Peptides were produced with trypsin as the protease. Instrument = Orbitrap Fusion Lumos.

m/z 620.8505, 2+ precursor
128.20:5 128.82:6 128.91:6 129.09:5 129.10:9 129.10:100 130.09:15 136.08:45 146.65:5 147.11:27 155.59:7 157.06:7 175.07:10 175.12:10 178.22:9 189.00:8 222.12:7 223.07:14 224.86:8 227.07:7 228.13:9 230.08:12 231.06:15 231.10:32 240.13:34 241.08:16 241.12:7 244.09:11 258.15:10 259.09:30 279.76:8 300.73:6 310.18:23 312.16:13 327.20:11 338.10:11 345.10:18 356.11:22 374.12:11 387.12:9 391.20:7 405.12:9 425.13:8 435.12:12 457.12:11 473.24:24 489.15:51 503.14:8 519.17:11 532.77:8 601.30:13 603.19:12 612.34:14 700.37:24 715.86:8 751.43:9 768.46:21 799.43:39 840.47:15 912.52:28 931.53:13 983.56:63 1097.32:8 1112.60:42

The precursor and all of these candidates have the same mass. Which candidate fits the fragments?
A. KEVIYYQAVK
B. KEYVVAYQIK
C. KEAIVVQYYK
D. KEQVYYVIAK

C
For the b and y ions, the match counts are 4 for A, 5 for B, 12 for C and 4 for D.

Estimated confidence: 99%
Explained peaks:
mz,ion
129.10,y1-H2O
130.09,y1-NH3
136.08,Imm-Y
147.11,y1
228.13,int(VQ)
240.13,b2-H2O
241.12,b2-NH3
258.15,b2
310.18,y2
312.16,b3-NH3
327.20,int(VVQ)
391.20,int(VQY)
473.24,y3
601.30,y4
612.34,p-NH3++
700.37,y5
751.43,b7-NH3
768.46,b7
799.43,y6
912.52,y7
931.53,b8
983.56,y8
1112.60,y9